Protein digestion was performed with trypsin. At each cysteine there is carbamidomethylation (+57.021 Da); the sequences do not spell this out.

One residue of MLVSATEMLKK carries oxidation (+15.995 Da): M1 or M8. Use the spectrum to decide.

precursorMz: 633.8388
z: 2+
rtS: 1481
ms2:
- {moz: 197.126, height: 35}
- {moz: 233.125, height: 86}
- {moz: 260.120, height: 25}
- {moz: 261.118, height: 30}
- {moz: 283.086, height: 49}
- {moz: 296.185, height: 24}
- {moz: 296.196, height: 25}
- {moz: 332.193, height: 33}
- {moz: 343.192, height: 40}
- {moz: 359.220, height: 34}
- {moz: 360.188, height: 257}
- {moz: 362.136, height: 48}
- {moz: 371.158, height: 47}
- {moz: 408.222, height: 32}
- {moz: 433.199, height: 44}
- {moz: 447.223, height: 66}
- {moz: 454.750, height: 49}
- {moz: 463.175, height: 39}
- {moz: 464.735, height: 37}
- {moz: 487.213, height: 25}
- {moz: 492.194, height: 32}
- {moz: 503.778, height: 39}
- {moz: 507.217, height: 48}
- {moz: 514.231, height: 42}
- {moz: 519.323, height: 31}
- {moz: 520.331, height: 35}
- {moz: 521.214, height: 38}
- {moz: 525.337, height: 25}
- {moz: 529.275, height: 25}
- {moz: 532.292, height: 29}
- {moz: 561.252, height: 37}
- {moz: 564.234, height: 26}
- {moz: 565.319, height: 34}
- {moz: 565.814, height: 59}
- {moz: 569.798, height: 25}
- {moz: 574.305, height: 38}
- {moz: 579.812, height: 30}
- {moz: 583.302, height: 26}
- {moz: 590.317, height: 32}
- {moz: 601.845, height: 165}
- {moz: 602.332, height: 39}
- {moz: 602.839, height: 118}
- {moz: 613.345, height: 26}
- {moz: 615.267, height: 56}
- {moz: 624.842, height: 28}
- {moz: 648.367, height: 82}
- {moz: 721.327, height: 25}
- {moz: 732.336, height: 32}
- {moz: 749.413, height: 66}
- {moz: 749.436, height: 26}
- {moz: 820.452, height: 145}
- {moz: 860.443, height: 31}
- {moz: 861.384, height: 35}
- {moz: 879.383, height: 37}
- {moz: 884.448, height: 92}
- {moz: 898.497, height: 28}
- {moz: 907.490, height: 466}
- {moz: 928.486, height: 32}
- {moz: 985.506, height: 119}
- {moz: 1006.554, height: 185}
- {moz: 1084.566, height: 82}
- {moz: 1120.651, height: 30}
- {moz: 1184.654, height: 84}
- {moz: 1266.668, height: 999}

The site is M1: M[+15.9949]LVSATEMLKK. b3 at 360.188, y8 at 907.490 and y9 at 1006.554: consistent with M1, not with M8.

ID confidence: 99%
Peak labels: 197.126 b2-CH4SO | 233.125 a2 | 260.120 internal SAT | 296.196 b3-CH4SO | 332.193 a3 | 360.188 b3 | 362.136 internal TEM | 447.223 b4 | 503.778 y9^2 | 519.323 y4 | 624.842 precursor-H2O^2 | 648.367 y5 | 749.413 y6 | 820.452 y7 | 861.384 b8-H2O | 879.383 b8 | 907.490 y8 | 1006.554 y9 | 1266.668 precursor